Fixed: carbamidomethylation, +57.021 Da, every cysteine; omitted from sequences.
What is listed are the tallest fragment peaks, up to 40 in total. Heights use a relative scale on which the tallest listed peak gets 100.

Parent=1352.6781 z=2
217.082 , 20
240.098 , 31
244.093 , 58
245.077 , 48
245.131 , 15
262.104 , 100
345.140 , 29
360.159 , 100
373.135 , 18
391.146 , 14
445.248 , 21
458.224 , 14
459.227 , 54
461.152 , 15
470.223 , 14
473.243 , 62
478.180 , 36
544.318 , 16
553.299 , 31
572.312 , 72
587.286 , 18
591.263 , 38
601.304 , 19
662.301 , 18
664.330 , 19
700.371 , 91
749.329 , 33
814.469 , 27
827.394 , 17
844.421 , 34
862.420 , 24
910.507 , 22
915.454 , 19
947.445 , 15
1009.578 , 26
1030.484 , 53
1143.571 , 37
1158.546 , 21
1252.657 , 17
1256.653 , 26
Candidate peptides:
  LDMLVQPIVNEYQADLLSALSEQD [confident, 99%]
Modifications: none | Molecular formula: C118H190N28O42S | Calculated mass: 2703.3313 Da | Error: +3.8 ppm | Intensity explained: 74% | Bonds covered: 14 of 23 | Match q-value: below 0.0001 | From protein: Peptide chain release factor 1 (prfA, Q7N586) | Taxon: Photorhabdus laumondii | Observed mass: 2703.342 Da | Stretches of unproven order: L1-M3, P7-I8, N10-E11, Y12-L16, Q23-D24
Assigned peaks: 262.104 = y2 | 391.146 = y3 | 478.180 = y4 | 591.263 = y5 | 662.301 = y6 | 749.329 = y7 | 862.420 = y8 | 360.159 = b3 | 473.243 = b4 | 572.312 = b5 | 700.371 = b6 | 910.507 = b8 | 1009.578 = b9 | 1252.657 = b11 | 244.093 = y2-H2O | 245.077 = y2-NH3 | 373.135 = y3-H2O | 461.152 = y4-NH3 | 445.248 = a4 | 544.318 = a5 | 217.082 = internal-SE | 245.131 = internal-ML | 345.140 = internal-SEQ | 458.224 = internal-LSEQ | 459.227 = internal-DMLV | 553.299 = internal-PIVNE

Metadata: Sample: Photorhabdus laumondii. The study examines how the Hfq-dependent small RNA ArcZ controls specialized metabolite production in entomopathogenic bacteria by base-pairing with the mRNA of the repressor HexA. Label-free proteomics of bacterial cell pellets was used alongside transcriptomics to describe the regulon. Cell pellets lysed in deoxycholate buffer, reduced with TCEP, alkylated with chloroacetamide, trypsin digested, desalted on C18 spin columns; nanoLC C18 30 min gradient on Q Exactive Plus, label-free quantification. The proteins underwent trypsin digestion.